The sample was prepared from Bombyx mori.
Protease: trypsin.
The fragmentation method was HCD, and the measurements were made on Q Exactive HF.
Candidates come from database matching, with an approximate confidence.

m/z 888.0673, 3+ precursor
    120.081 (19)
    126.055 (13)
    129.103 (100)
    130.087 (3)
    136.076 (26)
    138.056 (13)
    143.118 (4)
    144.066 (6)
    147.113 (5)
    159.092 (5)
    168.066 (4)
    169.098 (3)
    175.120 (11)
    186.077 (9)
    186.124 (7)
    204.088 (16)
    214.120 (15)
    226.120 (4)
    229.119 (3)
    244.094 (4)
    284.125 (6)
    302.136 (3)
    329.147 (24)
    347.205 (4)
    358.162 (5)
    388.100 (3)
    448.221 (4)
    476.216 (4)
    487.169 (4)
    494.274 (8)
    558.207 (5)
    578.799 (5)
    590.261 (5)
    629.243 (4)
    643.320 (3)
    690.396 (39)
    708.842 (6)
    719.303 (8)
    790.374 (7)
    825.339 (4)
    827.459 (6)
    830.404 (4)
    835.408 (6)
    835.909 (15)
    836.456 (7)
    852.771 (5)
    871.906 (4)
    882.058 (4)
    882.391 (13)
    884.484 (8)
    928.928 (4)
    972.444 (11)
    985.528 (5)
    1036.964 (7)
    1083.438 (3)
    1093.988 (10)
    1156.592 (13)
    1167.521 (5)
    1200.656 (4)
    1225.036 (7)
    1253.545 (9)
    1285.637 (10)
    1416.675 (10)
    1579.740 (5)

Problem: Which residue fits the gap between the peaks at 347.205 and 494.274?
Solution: Spacing 147.069 -> phenylalanine (F), residue mass 147.068.

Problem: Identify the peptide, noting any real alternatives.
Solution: [Carbamidomethyl]-VGDFNESNYYMEGNTGHPVFATR (probable)

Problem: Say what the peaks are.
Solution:
120.081	imm F
129.103	a1
136.076	imm Y
175.120	y1
186.124	a2
214.120	b2
244.094	int(NE)
329.147	b3
347.205	y3
448.221	a4
476.216	b4
494.274	y4
578.799	y11++
590.261	b5
643.320	y12++
690.396	y6
708.842	y13++
719.303	b6
790.374	y14++
827.459	y7
871.906	y15++
882.058	precursor-H2O+++
882.391	precursor-NH3+++
884.484	y8
928.928	y16++
972.444	y17++
985.528	y9
1036.964	y18++
1083.438	b9
1093.988	y19++
1156.592	y11
1167.521	y20++
1225.036	y21++
1253.545	y22++
1285.637	y12
1416.675	y13
1579.740	y14

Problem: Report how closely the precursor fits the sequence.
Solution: The calculated m/z equals 888.0591; accordingly, the error equals +9.3 ppm.

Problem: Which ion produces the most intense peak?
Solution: The ion a1 accounts for m/z 129.103: the first residue (V), charge 1+, minus CO.

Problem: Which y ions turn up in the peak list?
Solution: y1, y3, y4, y6, y7, y8, y9, y11, y12, y13, y14, y15, y16, y17, y18, y19, y20, y21 and y22.

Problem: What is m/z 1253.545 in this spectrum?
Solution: m/z 1253.545 represents y22++, namely the last 22 residues (GDFNESNYYMEGNTGHPVFATR), charge 2+.